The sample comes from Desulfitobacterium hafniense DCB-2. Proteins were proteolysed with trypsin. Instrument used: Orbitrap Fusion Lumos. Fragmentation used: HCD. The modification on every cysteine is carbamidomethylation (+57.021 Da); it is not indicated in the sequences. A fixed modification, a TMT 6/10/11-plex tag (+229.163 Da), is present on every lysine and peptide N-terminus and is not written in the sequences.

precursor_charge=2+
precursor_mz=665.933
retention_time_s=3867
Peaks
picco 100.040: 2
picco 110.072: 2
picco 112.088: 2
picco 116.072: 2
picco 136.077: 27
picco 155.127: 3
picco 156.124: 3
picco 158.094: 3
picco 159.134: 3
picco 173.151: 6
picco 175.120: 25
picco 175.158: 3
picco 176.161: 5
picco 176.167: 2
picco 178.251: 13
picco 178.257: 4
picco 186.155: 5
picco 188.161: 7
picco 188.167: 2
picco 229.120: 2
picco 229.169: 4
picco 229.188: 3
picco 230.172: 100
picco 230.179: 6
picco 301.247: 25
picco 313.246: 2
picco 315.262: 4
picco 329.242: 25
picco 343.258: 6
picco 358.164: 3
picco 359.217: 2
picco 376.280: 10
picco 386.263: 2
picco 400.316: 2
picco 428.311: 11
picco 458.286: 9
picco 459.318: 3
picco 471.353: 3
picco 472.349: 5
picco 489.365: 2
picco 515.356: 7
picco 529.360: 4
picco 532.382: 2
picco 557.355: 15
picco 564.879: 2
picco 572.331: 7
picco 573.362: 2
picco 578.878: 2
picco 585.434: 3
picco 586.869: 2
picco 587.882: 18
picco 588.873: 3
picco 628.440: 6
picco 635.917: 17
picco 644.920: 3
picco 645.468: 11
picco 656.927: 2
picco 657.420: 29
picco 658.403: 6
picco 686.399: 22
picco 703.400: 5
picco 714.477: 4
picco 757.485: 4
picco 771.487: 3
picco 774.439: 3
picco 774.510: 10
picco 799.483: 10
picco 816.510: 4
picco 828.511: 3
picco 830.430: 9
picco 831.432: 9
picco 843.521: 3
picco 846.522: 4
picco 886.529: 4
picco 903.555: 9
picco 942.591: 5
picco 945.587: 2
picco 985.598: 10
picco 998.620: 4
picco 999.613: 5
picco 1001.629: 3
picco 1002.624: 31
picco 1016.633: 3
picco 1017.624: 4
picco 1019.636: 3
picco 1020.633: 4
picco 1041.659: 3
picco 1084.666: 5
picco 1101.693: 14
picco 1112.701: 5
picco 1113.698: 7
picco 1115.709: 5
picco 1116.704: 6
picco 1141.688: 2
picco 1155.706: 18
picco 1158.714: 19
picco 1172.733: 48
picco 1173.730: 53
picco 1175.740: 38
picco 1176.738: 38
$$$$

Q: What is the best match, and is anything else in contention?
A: VVEEIKR
Reliability: 99%

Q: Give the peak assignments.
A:
230.172	intact tag
1002.624	y6
657.420	precursor-NH3++
301.247	a1
175.120	y1
329.242	b1
686.399	b4
557.355	b3
645.468	y3
428.311	b2
774.510	y4
985.598	y6-NH3
799.483	b5
903.555	y5
515.356	y2-NH3
628.440	y3-NH3
658.403	a4
757.485	y4-NH3
886.529	y5-NH3
529.360	a3
358.164	internal-VEE
771.487	a5
158.094	y1-NH3
578.878	b6++
656.927	precursor-H2O++
112.088	imm R-NH3
400.316	a2
532.382	y2

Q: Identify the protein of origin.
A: N-acetylmuramoyl-L-alanine amidase (Dhaf_2674, B8FW88), residues 94 to 100.

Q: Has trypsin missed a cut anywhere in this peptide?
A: 1, on the C-terminal side of K6.

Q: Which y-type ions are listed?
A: y1, y2, y3, y4, y5 and y6.

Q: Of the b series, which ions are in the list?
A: b1, b2, b3, b4, b5 and b6.